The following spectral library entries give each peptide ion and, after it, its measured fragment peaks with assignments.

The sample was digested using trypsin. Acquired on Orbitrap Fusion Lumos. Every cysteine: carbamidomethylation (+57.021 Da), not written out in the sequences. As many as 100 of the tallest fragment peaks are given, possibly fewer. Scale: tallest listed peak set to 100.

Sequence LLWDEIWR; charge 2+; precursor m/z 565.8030
110.07 2
120.08 7
129.10 2
136.08 3
141.10 2
147.11 1
159.09 17 imm(W)
170.06 2
175.12 9 y1
178.27 2
199.18 31 a2
227.18 7 b2
239.11 1
243.13 1 internal EI
245.08 1 internal DE
259.12 2
263.15 1
269.12 1
272.17 2 internal LW-CO
277.12 1
285.09 2
300.17 2 internal LW
302.11 2 internal WD
315.18 2
344.17 5 y2-NH3
361.20 6 y2
395.23 1
431.16 3 internal WDE
444.21 4 y6-NH3 2+
452.25 1
474.28 8 y3
521.25 1
544.24 2 internal LWDE
585.31 2 y4-H2O
589.36 1
595.28 1
603.33 25 y4
660.41 1
700.34 1 y5-H2O
701.33 2 y5-NH3
718.35 40 y5
758.35 2
773.36 1
774.33 2
776.43 1
859.41 5
875.51 2
886.43 1 y6-H2O
887.41 2 y6-NH3
904.43 100 y6
1017.52 16 y7
Conf.: 0.99

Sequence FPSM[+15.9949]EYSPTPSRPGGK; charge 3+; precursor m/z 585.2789
147.11 3 y1
153.10 1
157.10 1 internal PS-CO
171.08 1
171.11 4 internal PT-CO
175.12 2
185.09 2 internal PS
185.16 2
199.11 2 internal PT
217.13 2 a2
235.07 1 internal SM[+15.9949]
244.17 4
245.13 1 b2
251.10 1 internal YS
300.12 2
326.17 1
332.13 1 internal PSM[+15.9949]
341.19 4 internal PSR
357.12 1
357.25 5
358.21 4 y4
364.12 2 internal SM[+15.9949]E
391.22 1 y8-H2O 2+
399.27 2
414.27 4
440.15 1 internal M[+15.9949]EY
461.17 5 internal PSM[+15.9949]E
479.19 1 b4
492.27 1 y10 2+
520.75 2
529.25 2
534.79 1
570.30 12
580.24 1 a5
596.23 2
601.34 7 y6
608.24 8 b5
624.23 4 internal PSM[+15.9949]EY
649.26 2
671.34 1
677.26 3
680.38 2 y7-H2O
681.37 5 y7-NH3
689.44 2
693.26 3
698.39 100 y7
707.31 1 b6-CH4SO
711.27 4 internal PSM[+15.9949]EYS
729.38 2
743.31 5 a6
746.25 2
755.41 2
768.40 2
771.30 3 b6
776.33 3
784.38 1
794.34 3 b7-CH4SO
799.44 8 y8
809.43 5
830.34 3 a7
840.32 17 b7-H2O
852.49 4
855.42 1
858.33 18 b7
863.36 2
878.48 5 y9-H2O
879.48 1 y9-NH3
896.50 19 y9
965.51 1 y10-H2O
980.47 2
981.54 2
983.53 6 y10
996.58 1
1010.43 1
1018.51 2
1024.58 1
1146.60 5 y11
1150.55 2
1169.69 45
1257.62 2 y12-H2O
1427.68 2
1491.69 2 y14-H2O
1524.74 3
1588.74 6 y15-H2O
Conf.: 0.99

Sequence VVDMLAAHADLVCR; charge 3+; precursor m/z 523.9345
104.05 11 imm(M)
110.07 5 imm(H)
120.08 3
130.09 1
136.08 2
143.12 2
147.11 2
157.13 3
169.13 3
171.08 1
171.15 12 a2
172.12 15
173.13 2
175.12 9 y1
183.11 1
185.13 3
185.16 5
187.14 2
197.13 3
199.14 2 b2
201.12 5
209.10 1
213.09 1
213.16 2
215.10 1
215.14 3
217.14 75
219.08 3
229.12 2
231.10 2
245.13 32
247.07 6
257.20 4
261.16 3
280.14 1
288.20 1
296.20 1
298.14 2
302.11 1
314.17 1 b3
316.15 3
317.18 2
318.12 1 y2-NH3
344.20 3
360.16 3
372.22 2
374.24 1
389.25 4
393.23 1
399.19 2
404.20 1
415.20 1
417.20 2 y3-NH3
431.20 2
434.22 1 y3
460.74 3
471.24 3 y8 2+
488.32 28
498.26 1
541.35 2
547.30 7 y4
560.32 2
586.32 1
603.35 19
628.82 1 y11 2+
629.33 2 b6
660.37 3
662.33 5 y5
675.35 3
686.35 4
686.83 1
704.39 72
706.43 1
714.38 1
733.37 13 y6
735.36 1
749.38 1
750.38 2
759.44 3
785.45 5
788.43 1
803.46 100
814.41 2
850.45 3
863.43 2
870.42 21 y7
898.54 2
916.55 21
926.53 1
941.46 10 y8
1012.50 11 y9
1014.49 1
1125.59 2 y10
1470.72 1 y13
Conf.: 0.99

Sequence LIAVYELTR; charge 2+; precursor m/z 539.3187
120.08 5
129.10 3
130.09 2
133.04 1
136.08 4 imm(Y)
143.12 2 internal AV-CO
147.11 3
171.11 1 internal AV
175.12 5 y1
185.13 2 internal IA
187.11 1
199.18 31 a2
221.13 5
227.18 15 b2
235.11 3
246.13 1
248.14 1
249.16 1
259.14 2 y2-NH3
260.20 1
263.10 2
276.17 2 y2
277.16 2
293.11 2 internal YE
298.21 8 b3
301.13 2
310.18 1
315.17 2
334.18 1 internal AVY
339.18 1
345.16 3
345.22 1
365.22 1
372.22 1 y3-NH3
389.25 5 y3
420.23 2
463.22 2 internal AVYE
478.30 1
518.29 6 y4
587.35 4
621.35 2
647.35 1
659.32 1
664.37 2
681.35 31 y5
686.42 2
734.39 2
780.43 20 y6
813.40 1
815.46 3
816.45 2
830.42 2
832.45 1
834.43 2 y7-NH3
849.46 1
851.46 100 y7
930.49 3
964.54 7 y8
Conf.: 0.99